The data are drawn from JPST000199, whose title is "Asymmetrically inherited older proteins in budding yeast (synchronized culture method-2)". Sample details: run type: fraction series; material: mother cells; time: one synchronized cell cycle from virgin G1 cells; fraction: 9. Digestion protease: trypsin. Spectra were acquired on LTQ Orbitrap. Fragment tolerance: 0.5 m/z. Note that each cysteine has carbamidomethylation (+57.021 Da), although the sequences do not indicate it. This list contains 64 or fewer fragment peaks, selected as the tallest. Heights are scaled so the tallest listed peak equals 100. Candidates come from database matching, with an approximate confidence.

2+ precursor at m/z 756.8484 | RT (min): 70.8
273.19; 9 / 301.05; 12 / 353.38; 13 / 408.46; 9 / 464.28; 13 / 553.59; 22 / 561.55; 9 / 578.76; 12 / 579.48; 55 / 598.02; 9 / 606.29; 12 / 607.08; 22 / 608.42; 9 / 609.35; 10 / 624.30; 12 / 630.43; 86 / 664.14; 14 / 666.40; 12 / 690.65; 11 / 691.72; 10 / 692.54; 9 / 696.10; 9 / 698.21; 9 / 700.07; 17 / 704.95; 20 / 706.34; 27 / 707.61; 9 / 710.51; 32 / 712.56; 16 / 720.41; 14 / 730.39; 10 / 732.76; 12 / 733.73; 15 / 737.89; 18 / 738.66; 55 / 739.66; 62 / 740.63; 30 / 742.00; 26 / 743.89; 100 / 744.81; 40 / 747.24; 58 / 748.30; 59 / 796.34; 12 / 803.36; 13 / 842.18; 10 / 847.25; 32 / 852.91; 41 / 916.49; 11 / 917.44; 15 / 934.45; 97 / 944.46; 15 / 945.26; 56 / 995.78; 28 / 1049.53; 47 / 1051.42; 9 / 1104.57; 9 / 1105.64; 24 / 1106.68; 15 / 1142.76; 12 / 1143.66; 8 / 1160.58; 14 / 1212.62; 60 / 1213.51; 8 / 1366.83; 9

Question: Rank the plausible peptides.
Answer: NWYDSHMPESLK[+6.0201]
Est. probability: 0.99
Other contenders: nothing close

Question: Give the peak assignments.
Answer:
ion	m/z
y3 +SLK[+6.0201]	353.38
y5 +PE	579.48
y6 +M	710.51
y7 +H	847.25
y9 +DS	1049.53
y10 +Y	1212.62
y10^2	607.08
y11^2 +W	700.07
b2 +NW	301.05
b3 +Y	464.28
b5 +DS	666.40
b6 +H	803.36
b9 +MPE	1160.58
a2	273.19
b7-18 or y8-18	916.49
b7-17 or y8-17	917.44
y8 or b7	934.45
prec-18^2	748.30
y10 iso1	1213.51

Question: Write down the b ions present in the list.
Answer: b2, b3, b5, b6 and b9.

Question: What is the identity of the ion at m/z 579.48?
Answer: The peak at m/z 579.48 comes from y5, that is, the last 5 residues (PESLK), charge 1+.

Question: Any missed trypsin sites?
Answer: None present.